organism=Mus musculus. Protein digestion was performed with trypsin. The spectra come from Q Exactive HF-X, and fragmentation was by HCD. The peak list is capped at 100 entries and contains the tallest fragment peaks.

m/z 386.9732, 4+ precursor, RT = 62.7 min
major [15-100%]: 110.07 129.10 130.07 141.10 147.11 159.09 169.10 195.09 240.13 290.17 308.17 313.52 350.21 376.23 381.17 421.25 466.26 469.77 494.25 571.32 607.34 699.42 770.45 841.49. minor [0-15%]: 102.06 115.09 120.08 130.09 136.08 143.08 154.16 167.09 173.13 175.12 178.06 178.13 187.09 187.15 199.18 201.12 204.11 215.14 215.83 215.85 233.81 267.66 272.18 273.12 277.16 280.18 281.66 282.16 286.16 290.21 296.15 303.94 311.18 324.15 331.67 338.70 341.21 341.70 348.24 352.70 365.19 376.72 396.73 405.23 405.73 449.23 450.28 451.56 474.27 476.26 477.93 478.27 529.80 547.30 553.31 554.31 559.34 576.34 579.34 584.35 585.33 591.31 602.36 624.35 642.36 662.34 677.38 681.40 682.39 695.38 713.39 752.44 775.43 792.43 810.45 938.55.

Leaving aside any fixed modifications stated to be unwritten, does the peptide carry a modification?
Negative.

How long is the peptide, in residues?
Length: 14 residues.

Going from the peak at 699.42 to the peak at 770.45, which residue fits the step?
Here the gap is 71.03, a match for alanine (A) with its residue mass of 71.04.

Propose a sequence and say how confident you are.
LGHWLPAAPGRLEK (confidence 99%)

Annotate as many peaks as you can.
  147.11 y1
  602.36 y5
  699.42 y6
  350.21 y6++
  233.81 y6+++
  770.45 y7
  841.49 y8
  421.25 y8++
  938.55 y9
  469.77 y9++
  313.52 y9+++
  477.93 y13+++
  308.17 b3
  494.25 b4
  607.34 b5
  352.70 b6++
  775.43 b7
  129.10 y1-H2O
  130.09 y1-NH3
  584.35 y5-H2O
  585.33 y5-NH3
  681.40 y6-H2O
  682.39 y6-NH3
  341.21 y6-H2O++
  341.70 y6-NH3++
  752.44 y7-H2O
  376.72 y7-H2O++
  280.18 a3
  466.26 a4
  579.34 a5
  115.09 int. AA-CO
  141.10 int. PA-CO
  143.08 int. AA
  167.09 int. GH-CO
  169.10 int. PA
  195.09 int. GH
  240.13 int. PAA
  311.18 int. PGR
  324.15 int. HW
  381.17 int. GHW
  553.31 int. PGRLE
  102.06 immonium E
  110.07 immonium H
  159.09 immonium W
  478.27 y13+++ isotope

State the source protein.
EMILIN-1 (Emilin1, Q99K41), residues 436 to 449.

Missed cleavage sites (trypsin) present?
The enzyme failed to cut after R11, giving a count of 1.

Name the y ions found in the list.
y1, y5, y6, y7, y8, y9 and y13.

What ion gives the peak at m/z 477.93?
It is y13+++ at m/z 477.93: the last 13 residues (GHWLPAAPGRLEK), charge 3+.